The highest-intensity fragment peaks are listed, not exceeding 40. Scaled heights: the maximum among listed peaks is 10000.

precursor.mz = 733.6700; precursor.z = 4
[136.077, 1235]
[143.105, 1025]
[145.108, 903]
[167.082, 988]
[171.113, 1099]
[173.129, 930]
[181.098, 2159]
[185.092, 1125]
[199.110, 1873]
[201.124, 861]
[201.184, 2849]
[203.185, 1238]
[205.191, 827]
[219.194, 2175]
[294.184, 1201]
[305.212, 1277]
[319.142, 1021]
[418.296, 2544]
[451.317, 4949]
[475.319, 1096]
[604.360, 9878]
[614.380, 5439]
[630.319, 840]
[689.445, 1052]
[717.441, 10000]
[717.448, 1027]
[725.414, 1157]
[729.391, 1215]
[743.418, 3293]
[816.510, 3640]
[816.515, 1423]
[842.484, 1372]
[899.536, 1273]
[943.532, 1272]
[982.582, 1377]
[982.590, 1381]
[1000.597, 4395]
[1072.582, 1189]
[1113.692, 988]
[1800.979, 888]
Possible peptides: {"(itraq8)-LGEIVTTIPTIGFNVETVEYK(itraq8)": "99%"}
Formula: C121[13C]14H219N29[15N]2O40; Calculated monoisotopic mass: 2930.6466 Da; Precursor mass error: +1.5 ppm; Share of listed intensity explained: 59%; Precursor neutral mass: 2930.651 Da; Order not fixed by the main ion series: T6-I8, P9-V15
Annotated peaks:
mz,ion
136.077,immonium Y
171.113,int. IG
173.129,int. VT-CO
201.124,int. VT
305.212,tag ion
418.296,b_1
451.317,y_1
475.319,b_2
604.360,b_3
614.380,y_2
630.319,int. PTIGFN
689.445,a_4
717.448,b_4
725.414,y_3-H2O
743.418,y_3
816.515,b_5
842.484,y_4
899.536,b_6-H2O
943.532,y_5
1000.597,b_7-H2O
1072.582,y_6
1113.692,b_8-H2O
1800.979,y_13

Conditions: The sample derives from Homo sapiens. Proteins were cut into peptides with trypsin. The mass spectrometer used for acquisition was TripleTOF 5600.